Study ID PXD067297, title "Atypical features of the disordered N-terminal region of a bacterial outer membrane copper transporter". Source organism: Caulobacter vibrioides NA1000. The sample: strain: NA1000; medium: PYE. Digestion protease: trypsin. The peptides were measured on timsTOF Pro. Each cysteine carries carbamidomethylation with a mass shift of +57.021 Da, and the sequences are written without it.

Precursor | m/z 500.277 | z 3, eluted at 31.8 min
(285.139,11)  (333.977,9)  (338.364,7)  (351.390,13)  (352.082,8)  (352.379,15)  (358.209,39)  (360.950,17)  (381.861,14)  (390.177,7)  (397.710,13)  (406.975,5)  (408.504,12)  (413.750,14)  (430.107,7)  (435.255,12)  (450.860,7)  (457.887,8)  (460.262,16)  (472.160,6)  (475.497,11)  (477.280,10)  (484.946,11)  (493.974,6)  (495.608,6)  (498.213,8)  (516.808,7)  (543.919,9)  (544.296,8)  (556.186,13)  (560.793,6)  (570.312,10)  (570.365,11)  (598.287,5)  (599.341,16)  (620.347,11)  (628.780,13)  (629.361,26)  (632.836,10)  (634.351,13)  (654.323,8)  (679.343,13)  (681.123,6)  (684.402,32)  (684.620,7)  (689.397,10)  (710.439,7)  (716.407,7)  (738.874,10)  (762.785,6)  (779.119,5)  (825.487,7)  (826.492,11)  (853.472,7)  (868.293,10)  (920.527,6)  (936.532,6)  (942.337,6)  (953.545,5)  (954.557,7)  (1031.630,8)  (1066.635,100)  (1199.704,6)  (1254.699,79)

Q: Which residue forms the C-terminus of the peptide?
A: K, lysine.

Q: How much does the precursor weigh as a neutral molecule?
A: Take the m/z, subtract 1.00728, multiply what remains by 3, and you get 1497.809 Da.

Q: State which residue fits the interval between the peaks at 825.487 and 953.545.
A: A difference of 128.058 is observed; it matches glutamine (Q), residue mass 128.059.

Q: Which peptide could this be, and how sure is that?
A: MIGMIQTRPLPGGK, probability 99%

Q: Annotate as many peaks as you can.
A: 358.209 -> y4; 825.487 -> y8; 953.545 -> y9; 477.280 -> y9 2+; 1066.635 -> y10; 599.341 -> y11 2+; 1254.699 -> y12; 684.402 -> y13 2+; 936.532 -> y9-NH3

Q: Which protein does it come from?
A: Lon endopeptidase-related protein (CCNA_00108, A0A0H3C586), residues 53 to 66.

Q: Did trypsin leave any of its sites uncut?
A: No missed cleavages.

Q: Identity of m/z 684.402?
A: You are looking at y13 2+ at m/z 684.402, which corresponds to the last 13 residues (IGMIQTRPLPGGK), charge 2+.

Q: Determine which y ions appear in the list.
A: y4, y8, y9, y10, y11, y12 and y13.